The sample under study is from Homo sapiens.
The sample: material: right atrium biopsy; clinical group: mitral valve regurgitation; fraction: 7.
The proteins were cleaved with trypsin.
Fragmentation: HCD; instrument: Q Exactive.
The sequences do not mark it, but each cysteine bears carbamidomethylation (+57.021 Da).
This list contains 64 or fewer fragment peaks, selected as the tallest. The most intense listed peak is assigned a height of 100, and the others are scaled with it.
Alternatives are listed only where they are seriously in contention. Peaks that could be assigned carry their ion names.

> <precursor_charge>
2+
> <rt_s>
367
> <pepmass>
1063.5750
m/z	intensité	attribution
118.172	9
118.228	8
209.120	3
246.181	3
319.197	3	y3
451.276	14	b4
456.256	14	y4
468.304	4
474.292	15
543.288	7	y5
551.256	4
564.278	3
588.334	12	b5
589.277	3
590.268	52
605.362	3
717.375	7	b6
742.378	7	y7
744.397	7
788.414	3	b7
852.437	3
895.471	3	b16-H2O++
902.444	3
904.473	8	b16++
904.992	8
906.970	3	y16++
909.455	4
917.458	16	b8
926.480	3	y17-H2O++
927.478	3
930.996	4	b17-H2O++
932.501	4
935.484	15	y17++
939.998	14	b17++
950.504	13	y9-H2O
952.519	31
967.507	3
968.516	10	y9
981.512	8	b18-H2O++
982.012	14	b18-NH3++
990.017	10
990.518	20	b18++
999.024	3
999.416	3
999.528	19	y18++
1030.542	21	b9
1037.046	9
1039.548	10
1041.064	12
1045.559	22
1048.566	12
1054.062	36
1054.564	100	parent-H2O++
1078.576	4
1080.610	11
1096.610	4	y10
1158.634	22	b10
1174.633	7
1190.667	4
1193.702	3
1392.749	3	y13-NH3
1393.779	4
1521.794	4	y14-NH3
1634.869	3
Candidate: KKGHHEAEIKP[Oxidation]LAQSHATK
How sure: 40%
Other possibilities: KKGHHEAELKP[Oxidation]LAQSHATK [35%]
I/L variants: identical fragment masses.